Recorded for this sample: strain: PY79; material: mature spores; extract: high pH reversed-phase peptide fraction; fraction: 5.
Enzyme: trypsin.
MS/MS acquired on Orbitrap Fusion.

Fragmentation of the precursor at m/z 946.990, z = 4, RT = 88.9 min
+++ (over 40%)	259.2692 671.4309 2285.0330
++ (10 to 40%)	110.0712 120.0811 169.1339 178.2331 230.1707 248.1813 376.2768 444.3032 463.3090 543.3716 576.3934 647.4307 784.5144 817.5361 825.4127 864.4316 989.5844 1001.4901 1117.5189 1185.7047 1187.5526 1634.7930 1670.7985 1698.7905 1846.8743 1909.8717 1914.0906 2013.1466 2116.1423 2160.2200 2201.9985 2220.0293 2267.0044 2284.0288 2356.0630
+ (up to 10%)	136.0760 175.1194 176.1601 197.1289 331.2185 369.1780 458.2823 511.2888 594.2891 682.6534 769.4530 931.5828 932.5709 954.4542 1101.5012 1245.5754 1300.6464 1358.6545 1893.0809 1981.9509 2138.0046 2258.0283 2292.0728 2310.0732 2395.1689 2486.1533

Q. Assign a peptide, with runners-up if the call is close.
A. [+229.1629]-IDEYNHWLM[+15.9949]NHPDYQTAIIPVGDGLAISK[+229.1629] (confidence 99%)

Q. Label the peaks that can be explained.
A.
* 376.28 = y_1 +K[+229.1629]
* 463.31 = y_2 +S
* 576.39 = y_3 +I
* 647.43 = y_4 +A
* 817.54 = y_6 +GL
* 932.57 = y_7 +D
* 989.58 = y_8 +G
* 1185.70 = y_10 +PV
* 458.28 = b_2 +[+229.1629]-ID
* 864.43 = b_5 +EYN
* 1001.49 = b_6 +H
* 594.29 = b_7++ +W
* 1300.65 = b_8 +L
* 1698.79 = b_11 +M[+15.9949]NH
* 2202.00 = b_15
* 1101.50 = b_15++
* 1634.79 = b_11-CH4SO
* 1846.87 = b_13-CH4SO
* 2138.00 = b_15-CH4SO
* 2285.03 = b_16-H2O
* 2310.07 = b_17-CH4SO
* 2356.06 = b_17-H2O
* 1670.80 = a_11
* 369.18 = int PVGD
* 110.07 = immonium H
* 136.08 = immonium Y
* 230.17 = cleaved tag